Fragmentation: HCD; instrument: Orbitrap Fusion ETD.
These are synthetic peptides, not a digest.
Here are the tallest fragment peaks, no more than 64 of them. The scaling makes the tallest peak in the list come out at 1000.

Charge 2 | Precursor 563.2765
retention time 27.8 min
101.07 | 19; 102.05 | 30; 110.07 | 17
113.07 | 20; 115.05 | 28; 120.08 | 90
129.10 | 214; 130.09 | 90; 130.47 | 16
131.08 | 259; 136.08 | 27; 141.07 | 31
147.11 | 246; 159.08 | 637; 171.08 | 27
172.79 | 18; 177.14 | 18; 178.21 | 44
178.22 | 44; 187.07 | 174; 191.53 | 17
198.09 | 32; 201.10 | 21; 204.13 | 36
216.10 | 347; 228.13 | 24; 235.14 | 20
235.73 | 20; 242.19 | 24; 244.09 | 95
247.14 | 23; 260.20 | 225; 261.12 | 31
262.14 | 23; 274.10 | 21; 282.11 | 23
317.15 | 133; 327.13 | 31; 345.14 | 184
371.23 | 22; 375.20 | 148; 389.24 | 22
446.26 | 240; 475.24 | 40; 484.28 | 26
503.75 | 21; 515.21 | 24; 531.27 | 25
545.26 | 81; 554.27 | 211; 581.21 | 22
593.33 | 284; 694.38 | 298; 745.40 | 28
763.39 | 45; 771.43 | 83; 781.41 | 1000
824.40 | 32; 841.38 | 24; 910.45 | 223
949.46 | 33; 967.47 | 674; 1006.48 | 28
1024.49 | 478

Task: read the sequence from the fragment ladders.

The precursor has m/z 563.2765 and charge 2+, which gives a neutral mass of 1124.538 Da.

Beginning at water plus a proton (19.018), read the y ions from the C-terminus:
y1 147.11: +128.09 = K
y2 260.20: +113.09 = L/I
y3 389.24: +129.04 = E
y4 446.26: +57.02 = G
y5 593.33: +147.07 = F
y6 694.38: +101.05 = T
y7 781.41: +87.03 = S
y8 910.45: +129.04 = E
y9 967.47: +57.02 = G
y10 1024.49: +57.02 = G
Gap between the last y ion and the whole peptide (MH+): 101.06 = T

b ions in order from the N-terminus, measured from a proton (1.007):
b2 159.08: +158.07 = a gap that may be A + S, or G + T (this step gives no order)
b3 216.10: +57.02 = G
b4 345.14: +129.04 = E

The peptide matched here is TGGESTFGELK; its mass is calculated as 1124.535 Da. These steps cannot tell L from I.

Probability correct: 99%
Peak assignments: 102.05 = E immonium | 115.05 = int(GG) | 120.08 = F immonium | 129.10 = y1-H2O | 130.09 = y1-NH3 | 131.08 = a2 | 141.07 = b2-H2O | 147.11 = y1 | 159.08 = b2 | 187.07 = int(GE) | 198.09 = b3-H2O | 216.10 = b3 | 242.19 = y2-H2O | 244.09 = int(GGE) | 260.20 = y2 | 274.10 = int(GES) | 317.15 = a4 | 327.13 = b4-H2O | 345.14 = b4 | 389.24 = y3 | 446.26 = y4 | 475.24 = y9-H2O++ | 503.75 = y10-H2O++ | 515.21 = b6-H2O | 554.27 = precursor-H2O++ | 593.33 = y5 | 694.38 = y6 | 763.39 = y7-H2O | 781.41 = y7 | 910.45 = y8 | 949.46 = y9-H2O | 967.47 = y9 | 1006.48 = y10-H2O | 1024.49 = y10